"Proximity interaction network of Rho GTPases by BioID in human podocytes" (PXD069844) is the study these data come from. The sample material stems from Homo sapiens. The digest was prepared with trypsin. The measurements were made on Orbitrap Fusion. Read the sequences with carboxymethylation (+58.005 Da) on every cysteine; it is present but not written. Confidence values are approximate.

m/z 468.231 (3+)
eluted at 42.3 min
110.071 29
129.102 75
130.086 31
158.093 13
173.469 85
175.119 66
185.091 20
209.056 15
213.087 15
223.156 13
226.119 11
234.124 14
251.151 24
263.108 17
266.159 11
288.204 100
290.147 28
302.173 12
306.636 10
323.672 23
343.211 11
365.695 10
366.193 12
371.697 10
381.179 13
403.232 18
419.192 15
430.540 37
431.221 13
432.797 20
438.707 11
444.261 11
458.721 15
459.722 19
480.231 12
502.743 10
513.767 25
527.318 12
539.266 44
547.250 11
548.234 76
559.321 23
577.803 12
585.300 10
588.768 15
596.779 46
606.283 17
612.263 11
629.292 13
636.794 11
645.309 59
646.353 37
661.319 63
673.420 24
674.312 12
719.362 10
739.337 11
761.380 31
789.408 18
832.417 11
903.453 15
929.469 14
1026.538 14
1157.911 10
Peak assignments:
| m/z | ion |
|---|---|
| 158.093 | y1-17 |
| 175.119 | y1 |
| 290.147 | y2 |
| 371.697 | b7(2+) |
| 419.192 | y3 |
| 430.540 | y11(3+) |
| 539.266 | y9(2+) |
| 548.234 | y4 |
| 596.779 | y10(2+) |
| 606.283 | b11-17(2+) |
| 629.292 | PDSSNK internal |
| 636.794 | y11-17(2+) |
| 645.309 | y11(2+) |
| 661.319 | y5 |
| 789.408 | y6 |
| 903.453 | y7 |
Best match: LPDSSNKIEEDR (0.99)
Theoretical neutral mass: 1401.6736 Da | Intensity explained: 35% | Bonds covered: 10 of 11 | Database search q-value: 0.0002 | Protein's organism: Homo sapiens | Order taken from the database: none
Probably co-isolated: LHKPPADSGVDLR [z=3] - b2 251.151, y2 288.204, y3 403.232, y5 559.321, y6 646.353, y7 761.380, y8 832.417, y9 929.469